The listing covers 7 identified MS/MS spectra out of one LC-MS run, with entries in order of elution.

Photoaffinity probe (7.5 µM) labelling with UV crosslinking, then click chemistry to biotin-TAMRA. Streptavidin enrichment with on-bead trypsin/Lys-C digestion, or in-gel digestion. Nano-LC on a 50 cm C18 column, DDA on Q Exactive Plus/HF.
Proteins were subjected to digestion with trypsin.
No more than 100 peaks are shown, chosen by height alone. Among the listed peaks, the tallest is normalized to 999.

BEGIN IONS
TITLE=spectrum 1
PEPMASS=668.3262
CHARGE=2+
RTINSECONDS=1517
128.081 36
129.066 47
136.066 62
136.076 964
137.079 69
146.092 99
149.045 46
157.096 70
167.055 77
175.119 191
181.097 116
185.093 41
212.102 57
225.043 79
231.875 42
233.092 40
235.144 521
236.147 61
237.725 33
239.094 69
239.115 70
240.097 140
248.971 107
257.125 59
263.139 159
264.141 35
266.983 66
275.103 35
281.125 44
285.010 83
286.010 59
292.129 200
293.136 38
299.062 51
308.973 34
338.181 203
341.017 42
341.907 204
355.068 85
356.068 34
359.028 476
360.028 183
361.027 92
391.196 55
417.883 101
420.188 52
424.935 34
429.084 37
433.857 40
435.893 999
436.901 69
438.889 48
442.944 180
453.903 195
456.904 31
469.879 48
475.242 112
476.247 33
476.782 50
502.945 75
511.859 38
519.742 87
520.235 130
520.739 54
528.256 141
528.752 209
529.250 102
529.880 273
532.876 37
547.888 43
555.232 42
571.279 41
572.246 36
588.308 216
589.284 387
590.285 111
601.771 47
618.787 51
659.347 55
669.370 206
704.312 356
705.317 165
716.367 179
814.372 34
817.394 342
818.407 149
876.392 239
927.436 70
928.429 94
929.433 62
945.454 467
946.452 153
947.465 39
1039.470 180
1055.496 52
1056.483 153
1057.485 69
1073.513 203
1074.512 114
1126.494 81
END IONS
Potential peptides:
1. VYQQIDNHYR (confident)
Molecular formula: C59H86N18O18; Matched intensity: 47%; Bonds covered: 9 of 9; Protein: Outer dynein arm heavy chain beta (PTSG_09910, F2UNH5); Species: Salpingoeca rosetta
Ion assignments: Imm-Y at 136.076 | Imm-Y 13C at 137.079 | y1 at 175.119 | a2 at 235.144 | a2 13C at 236.147 | QQ internal at 257.125 | b2 at 263.139 | b2 13C at 264.141 | YQ internal at 292.129 | y2 at 338.181 | b3 at 391.196 | YQQ internal at 420.188 | y3 at 475.242 | y3 13C at 476.247 | y8-H2O 2+ at 528.256 | y8-NH3 2+ at 528.752 | y8-NH3 2+ 13C at 529.250 | y4 at 589.284 | y4 13C at 590.285 | y9 2+ at 618.787 | y5 at 704.312 | y5 13C at 705.317 | y6 at 817.394 | y7-H2O at 927.436 | y7-NH3 at 928.429 | y7-NH3 13C at 929.433 | y7 at 945.454 | y7 13C at 946.452 | y8-H2O at 1055.496 | y8-NH3 at 1056.483 | y8-NH3 13C at 1057.485 | y8 at 1073.513 | y8 13C at 1074.512

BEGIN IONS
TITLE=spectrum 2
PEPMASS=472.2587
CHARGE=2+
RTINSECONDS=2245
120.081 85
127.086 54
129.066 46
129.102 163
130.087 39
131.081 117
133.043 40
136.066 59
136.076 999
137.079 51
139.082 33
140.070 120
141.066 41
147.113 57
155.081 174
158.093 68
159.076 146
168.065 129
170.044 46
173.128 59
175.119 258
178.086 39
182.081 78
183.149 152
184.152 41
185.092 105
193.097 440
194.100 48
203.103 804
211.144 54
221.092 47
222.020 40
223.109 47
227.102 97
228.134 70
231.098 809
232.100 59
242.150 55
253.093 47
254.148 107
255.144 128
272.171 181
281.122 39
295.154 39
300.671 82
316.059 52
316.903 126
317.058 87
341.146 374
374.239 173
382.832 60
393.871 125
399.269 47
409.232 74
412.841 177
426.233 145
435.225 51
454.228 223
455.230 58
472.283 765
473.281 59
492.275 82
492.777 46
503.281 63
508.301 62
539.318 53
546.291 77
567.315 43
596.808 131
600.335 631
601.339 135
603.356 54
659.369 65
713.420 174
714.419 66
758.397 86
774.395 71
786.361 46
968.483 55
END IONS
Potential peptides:
1. TELPENIK (confident)
Molecular formula: C41H70N10O15; Matched intensity: 36%; Bonds covered: 5 of 7; Protein: Outer dynein arm heavy chain beta (PTSG_09910, F2UNH5); Species: Salpingoeca rosetta
Ion assignments: y1-H2O at 129.102 | y1-NH3 at 130.087 | y1 at 147.113 | a2 at 203.103 | b2 at 231.098 | b2 13C at 232.100 | y5 2+ at 300.671 | PEN internal at 341.146 | y3 at 374.239 | LPEN internal at 454.228 | LPEN internal 13C at 455.230 | y4 at 503.281 | y5 at 600.335 | y5 13C at 601.339 | y6 at 713.420 | y6 13C at 714.419

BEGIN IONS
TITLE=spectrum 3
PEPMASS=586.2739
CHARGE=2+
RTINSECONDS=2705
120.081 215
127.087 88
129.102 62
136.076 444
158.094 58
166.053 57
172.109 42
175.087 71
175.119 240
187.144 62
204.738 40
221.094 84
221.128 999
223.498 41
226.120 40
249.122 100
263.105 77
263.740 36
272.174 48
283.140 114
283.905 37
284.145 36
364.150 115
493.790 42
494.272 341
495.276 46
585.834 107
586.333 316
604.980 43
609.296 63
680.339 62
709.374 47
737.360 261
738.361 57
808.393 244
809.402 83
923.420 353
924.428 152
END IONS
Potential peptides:
1. TFDAGADGYVR (confident)
Molecular formula: C51H74N14O18; Matched intensity: 75%; Bonds covered: 7 of 10; Protein: Lankamycin synthase (PTSG_07899, F2UGN1); Species: Salpingoeca rosetta
Ion assignments: Imm-F at 120.081 | Imm-Y at 136.076 | y1-NH3 at 158.094 | y1 at 175.119 | GY internal at 221.094 | a2 at 221.128 | b2 at 249.122 | FD internal at 263.105 | b3 at 364.150 | y4 at 494.272 | y4 13C at 495.276 | y5 at 609.296 | y6 at 680.339 | y7 at 737.360 | y7 13C at 738.361 | y8 at 808.393 | y8 13C at 809.402 | y9 at 923.420 | y9 13C at 924.428

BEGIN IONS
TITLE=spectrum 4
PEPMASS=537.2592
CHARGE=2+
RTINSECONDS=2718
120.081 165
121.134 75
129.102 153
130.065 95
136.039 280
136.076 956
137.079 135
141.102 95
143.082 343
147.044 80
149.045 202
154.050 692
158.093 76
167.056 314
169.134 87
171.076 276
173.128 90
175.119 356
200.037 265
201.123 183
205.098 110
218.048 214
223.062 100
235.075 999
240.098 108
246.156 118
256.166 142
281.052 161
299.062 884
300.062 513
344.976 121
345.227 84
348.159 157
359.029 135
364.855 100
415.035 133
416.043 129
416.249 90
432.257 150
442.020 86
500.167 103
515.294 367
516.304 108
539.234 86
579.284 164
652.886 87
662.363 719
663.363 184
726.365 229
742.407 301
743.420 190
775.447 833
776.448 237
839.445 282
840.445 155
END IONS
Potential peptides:
1. SM[+15.9949]LFM[+15.9949]SVAR (confident)
Molecular formula: C45H76N12O14S2; Matched intensity: 41%; Bonds covered: 7 of 8; Protein: TOG domain-containing protein (PTSG_11954, F2U418); Species: Salpingoeca rosetta
Ion assignments: Imm-F at 120.081 | y1-NH3 at 158.093 | b2-CH4SO at 171.076 | y1 at 175.119 | b2 at 235.075 | y2 at 246.156 | y3 at 345.227 | b3 at 348.159 | y4 at 432.257 | y5-CH4SO at 515.294 | y5 at 579.284 | y6-CH4SO at 662.363 | y6-CH4SO 13C at 663.363 | y6 at 726.365 | y7-CH4SO at 775.447 | y7-CH4SO 13C at 776.448 | y7 at 839.445 | y7 13C at 840.445

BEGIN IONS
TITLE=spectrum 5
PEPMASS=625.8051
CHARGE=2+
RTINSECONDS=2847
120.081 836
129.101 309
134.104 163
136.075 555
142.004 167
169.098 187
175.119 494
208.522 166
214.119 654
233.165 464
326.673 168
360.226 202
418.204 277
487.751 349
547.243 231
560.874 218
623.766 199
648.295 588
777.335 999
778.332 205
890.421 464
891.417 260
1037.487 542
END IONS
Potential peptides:
1. GGVFLETEGGER (confident)
Molecular formula: C53H83N15O20; Matched intensity: 66%; Bonds covered: 7 of 11; Protein: GAIN-B domain-containing protein (PTSG_11855, F2U1L9); Species: Salpingoeca rosetta
Ion assignments: Imm-F at 120.081 | y1 at 175.119 | b3 at 214.119 | VFL internal at 360.226 | y4 at 418.204 | y5 at 547.243 | y6 at 648.295 | y7 at 777.335 | y7 13C at 778.332 | b9 at 890.421 | b9 13C at 891.417 | y9 at 1037.487

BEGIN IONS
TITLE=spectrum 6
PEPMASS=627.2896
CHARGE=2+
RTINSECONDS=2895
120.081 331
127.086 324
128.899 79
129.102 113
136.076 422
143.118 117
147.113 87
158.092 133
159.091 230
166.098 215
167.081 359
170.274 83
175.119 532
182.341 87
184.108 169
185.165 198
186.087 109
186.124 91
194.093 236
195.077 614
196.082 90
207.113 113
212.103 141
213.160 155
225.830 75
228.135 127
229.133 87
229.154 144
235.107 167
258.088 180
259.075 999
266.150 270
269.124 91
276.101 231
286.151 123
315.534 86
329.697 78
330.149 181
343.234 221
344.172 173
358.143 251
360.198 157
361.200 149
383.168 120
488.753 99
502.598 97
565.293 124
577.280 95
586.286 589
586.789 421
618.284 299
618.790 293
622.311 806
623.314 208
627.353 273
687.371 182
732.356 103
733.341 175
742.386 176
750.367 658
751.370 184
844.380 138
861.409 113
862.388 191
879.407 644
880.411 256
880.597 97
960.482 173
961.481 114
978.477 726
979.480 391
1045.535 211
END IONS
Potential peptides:
1. QM[+15.9949]VEQGGFWR (confident)
Molecular formula: C55H80N16O16S; Matched intensity: 52%; Bonds covered: 6 of 9; Protein: Dynein heavy chain, cytoplasmic (PTSG_06350, F2UCN3); Species: Salpingoeca rosetta
Ion assignments: Imm-F at 120.081 | y1-NH3 at 158.092 | Imm-W at 159.091 | y1 at 175.119 | QG internal at 186.087 | b2-CH4SO at 212.103 | b2-H2O at 258.088 | b2-NH3 at 259.075 | b2 at 276.101 | y2-NH3 at 344.172 | b3-NH3 at 358.143 | y4 at 565.293 | parent-H2O 2+ at 618.284 | parent-H2O 2+ 13C at 618.790 | y5 at 622.311 | y5 13C at 623.314 | y6-NH3 at 733.341 | y6 at 750.367 | y6 13C at 751.370 | y7-H2O at 861.409 | y7-NH3 at 862.388 | y7 at 879.407 | y7 13C at 880.411 | y8-H2O at 960.482 | y8-H2O 13C at 961.481 | y8 at 978.477 | y8 13C at 979.480

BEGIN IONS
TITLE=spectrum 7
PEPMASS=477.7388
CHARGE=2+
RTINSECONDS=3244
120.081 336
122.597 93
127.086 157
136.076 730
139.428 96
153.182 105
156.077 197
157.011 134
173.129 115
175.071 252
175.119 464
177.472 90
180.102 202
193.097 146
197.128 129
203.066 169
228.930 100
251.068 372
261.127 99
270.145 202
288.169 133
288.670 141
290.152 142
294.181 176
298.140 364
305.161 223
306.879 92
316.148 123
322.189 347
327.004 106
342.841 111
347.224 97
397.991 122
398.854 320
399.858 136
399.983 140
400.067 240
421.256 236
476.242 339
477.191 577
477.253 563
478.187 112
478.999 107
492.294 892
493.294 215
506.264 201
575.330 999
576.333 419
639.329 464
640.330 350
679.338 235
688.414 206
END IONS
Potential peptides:
1. DSIM[+15.9949]AVFR (confident)
Molecular formula: C41H67N11O13S; Matched intensity: 46%; Bonds covered: 6 of 7; Protein: Proteasome activator complex subunit 4 C-terminal domain-containing protein (PTSG_08916, F2UL26); Species: Salpingoeca rosetta
Ion assignments: Imm-F at 120.081 | a2 at 175.071 | y1 at 175.119 | b2 at 203.066 | b3-H2O at 298.140 | y2-NH3 at 305.161 | b3 at 316.148 | y2 at 322.189 | y3 at 421.256 | y4 at 492.294 | y4 13C at 493.294 | y5-CH4SO at 575.330 | y5-CH4SO 13C at 576.333 | y5 at 639.329 | y5 13C at 640.330 | y6-CH4SO at 688.414